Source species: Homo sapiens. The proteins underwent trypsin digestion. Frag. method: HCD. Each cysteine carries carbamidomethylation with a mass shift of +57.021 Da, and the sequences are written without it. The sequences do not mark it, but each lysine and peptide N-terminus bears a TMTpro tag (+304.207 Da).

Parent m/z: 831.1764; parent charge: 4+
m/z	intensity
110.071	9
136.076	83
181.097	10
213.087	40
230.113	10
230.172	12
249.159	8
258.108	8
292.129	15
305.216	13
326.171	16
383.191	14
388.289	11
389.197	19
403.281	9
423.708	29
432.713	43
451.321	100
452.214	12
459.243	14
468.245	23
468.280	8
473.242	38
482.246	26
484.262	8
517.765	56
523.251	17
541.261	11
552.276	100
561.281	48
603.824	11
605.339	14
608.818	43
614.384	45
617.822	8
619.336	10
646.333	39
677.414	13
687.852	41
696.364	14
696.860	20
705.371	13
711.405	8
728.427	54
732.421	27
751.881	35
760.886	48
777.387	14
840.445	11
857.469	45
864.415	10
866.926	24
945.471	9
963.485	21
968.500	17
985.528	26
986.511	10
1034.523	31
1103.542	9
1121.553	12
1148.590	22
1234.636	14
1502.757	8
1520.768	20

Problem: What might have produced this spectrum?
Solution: YHGDSVASLGTQPDLGSALYQENYK (99%)

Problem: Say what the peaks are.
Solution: 451.321: y1 | 614.384: y2 | 728.427: y3 | 857.469: y4 | 985.528: y5 | 1148.590: y6 | 468.280: b1 | 605.339: b2 | 777.387: b4 | 389.197: b4(2+) | 864.415: b5 | 432.713: b5(2+) | 963.485: b6 | 482.246: b6(2+) | 1034.523: b7 | 517.765: b7(2+) | 1121.553: b8 | 561.281: b8(2+) | 1234.636: b9 | 617.822: b9(2+) | 646.333: b10(2+) | 696.860: b11(2+) | 1520.768: b12 | 760.886: b12(2+) | 866.926: b14(2+) | 711.405: y3-NH3 | 840.445: y4-NH3 | 968.500: y5-NH3 | 484.262: y5-H2O(2+) | 423.708: b5-H2O(2+) | 945.471: b6-H2O | 473.242: b6-H2O(2+) | 1103.542: b8-H2O | 552.276: b8-H2O(2+) | 608.818: b9-H2O(2+) | 687.852: b11-H2O(2+) | 1502.757: b12-H2O | 751.881: b12-H2O(2+) | 213.087: internal PD | 230.113: internal TQ | 258.108: internal QE | 292.129: internal YQ | 326.171: internal PDL | 383.191: internal PDLG | 541.261: internal PDLGSA | 110.071: Imm-H | 136.076: Imm-Y | 305.216: intact tag